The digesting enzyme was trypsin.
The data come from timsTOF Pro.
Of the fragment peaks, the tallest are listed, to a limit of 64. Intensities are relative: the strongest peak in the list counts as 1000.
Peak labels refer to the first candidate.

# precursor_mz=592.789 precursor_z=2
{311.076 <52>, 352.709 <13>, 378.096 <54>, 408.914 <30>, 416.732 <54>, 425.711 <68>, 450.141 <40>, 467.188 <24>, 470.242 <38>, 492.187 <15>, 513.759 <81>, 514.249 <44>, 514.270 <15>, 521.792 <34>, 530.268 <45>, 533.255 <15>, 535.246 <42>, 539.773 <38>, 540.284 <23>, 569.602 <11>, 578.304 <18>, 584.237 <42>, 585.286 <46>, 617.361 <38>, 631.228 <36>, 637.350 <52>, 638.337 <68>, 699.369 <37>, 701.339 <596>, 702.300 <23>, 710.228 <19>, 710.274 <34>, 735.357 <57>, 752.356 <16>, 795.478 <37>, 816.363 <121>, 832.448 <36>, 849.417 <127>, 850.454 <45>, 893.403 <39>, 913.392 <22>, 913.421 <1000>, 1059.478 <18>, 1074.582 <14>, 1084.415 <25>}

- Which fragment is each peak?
  y4+ (533.26) | y6+ +PA (701.34) | y7+ +D (816.36) | y9++ +LP (513.76) | b9+ (913.42) | y6-CH4SO+ (637.35) | b9-CH4SO+ (849.42)

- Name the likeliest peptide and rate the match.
  TGLPDPAM(ox)NPR
Est. probability: 0.99